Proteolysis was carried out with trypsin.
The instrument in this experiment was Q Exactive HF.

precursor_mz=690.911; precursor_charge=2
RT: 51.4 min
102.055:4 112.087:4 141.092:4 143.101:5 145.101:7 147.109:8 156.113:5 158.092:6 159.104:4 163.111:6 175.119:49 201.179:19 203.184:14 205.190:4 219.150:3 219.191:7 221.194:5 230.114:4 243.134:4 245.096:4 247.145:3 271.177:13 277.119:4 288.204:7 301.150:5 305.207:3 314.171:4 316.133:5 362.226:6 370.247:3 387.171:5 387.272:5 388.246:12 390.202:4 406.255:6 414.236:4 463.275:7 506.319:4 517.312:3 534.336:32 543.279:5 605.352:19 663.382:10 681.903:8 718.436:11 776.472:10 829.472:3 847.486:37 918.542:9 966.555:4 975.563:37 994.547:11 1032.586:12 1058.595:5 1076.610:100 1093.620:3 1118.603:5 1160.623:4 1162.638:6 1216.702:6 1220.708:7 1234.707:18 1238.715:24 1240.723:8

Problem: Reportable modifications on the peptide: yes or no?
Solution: Yes, the peptide is modified: an iTRAQ 8-plex tag on the N-terminus.

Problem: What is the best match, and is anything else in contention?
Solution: (itraq8)-TGAALEFVLR, confident

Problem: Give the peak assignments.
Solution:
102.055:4[imm. E] 112.087:4[imm. R-NH3] 141.092:4[unassigned] 143.101:5[unassigned] 145.101:7[unassigned] 147.109:8[unassigned] 156.113:5[unassigned] 158.092:6[y1-NH3] 159.104:4[unassigned] 163.111:6[unassigned] 175.119:49[y1] 201.179:19[unassigned] 203.184:14[unassigned] 205.190:4[unassigned] 219.150:3[int FV-CO] 219.191:7[unassigned] 221.194:5[unassigned] 230.114:4[unassigned] 243.134:4[int LE] 245.096:4[unassigned] 247.145:3[int FV] 271.177:13[y2-NH3] 277.119:4[int EF] 288.204:7[y2] 301.150:5[unassigned] 305.207:3[unassigned] 314.171:4[int ALE] 316.133:5[unassigned] 362.226:6[unassigned] 370.247:3[y3-NH3] 387.171:5[unassigned] 387.272:5[y3] 388.246:12[unassigned] 390.202:4[int LEF] 406.255:6[b1] 414.236:4[unassigned] 463.275:7[b2] 506.319:4[a3] 517.312:3[y4-NH3] 534.336:32[y4] 543.279:5[unassigned] 605.352:19[b4] 663.382:10[y5] 681.903:8[prec-H2O^2] 718.436:11[b5] 776.472:10[y6] 829.472:3[b6-H2O] 847.486:37[b6] 918.542:9[y8] 966.555:4[a7] 975.563:37[y9] 994.547:11[b7] 1032.586:12[unassigned] 1058.595:5[unassigned] 1076.610:100[unassigned] 1093.620:3[b8] 1118.603:5[unassigned] 1160.623:4[unassigned] 1162.638:6[unassigned] 1216.702:6[unassigned] 1220.708:7[unassigned] 1234.707:18[unassigned] 1238.715:24[unassigned] 1240.723:8[unassigned]

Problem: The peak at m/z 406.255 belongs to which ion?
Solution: m/z 406.255 is assigned as b1, that is, the first residue (T), charge 1+.

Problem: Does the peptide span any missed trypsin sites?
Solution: None present.